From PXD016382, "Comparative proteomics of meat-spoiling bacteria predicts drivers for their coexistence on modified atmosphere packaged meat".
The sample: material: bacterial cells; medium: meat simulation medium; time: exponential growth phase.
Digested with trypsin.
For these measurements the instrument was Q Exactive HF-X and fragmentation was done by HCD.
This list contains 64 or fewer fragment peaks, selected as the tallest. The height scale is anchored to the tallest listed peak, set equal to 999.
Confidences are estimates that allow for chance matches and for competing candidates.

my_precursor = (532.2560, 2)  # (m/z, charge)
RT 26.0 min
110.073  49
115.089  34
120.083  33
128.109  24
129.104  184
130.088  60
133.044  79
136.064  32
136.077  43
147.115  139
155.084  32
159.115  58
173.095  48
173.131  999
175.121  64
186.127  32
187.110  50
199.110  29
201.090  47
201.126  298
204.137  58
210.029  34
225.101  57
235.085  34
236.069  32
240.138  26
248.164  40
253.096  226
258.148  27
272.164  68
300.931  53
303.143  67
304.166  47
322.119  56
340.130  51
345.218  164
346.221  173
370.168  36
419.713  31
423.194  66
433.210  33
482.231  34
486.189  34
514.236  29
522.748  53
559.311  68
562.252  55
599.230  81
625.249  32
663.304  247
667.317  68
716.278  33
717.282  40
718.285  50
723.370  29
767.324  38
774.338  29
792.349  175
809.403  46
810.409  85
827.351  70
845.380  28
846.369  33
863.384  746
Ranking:
1) SIAETEEER (very high)
Bond coverage: 7 of 8
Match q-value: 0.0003
Measured neutral mass: 1062.497 Da
Residues whose order the peaks leave open: S1-I2
Identified fragments: 173.095: internal AE-CO, 173.131: a2, 175.121: y1, 201.090: internal AE, 201.126: b2, 272.164: b3, 304.166: y2, 423.194: y7-H2O^2, 433.210: y3, 562.252: y4, 663.304: y5, 774.338: y6-H2O, 792.349: y6, 845.380: y7-H2O, 863.384: y7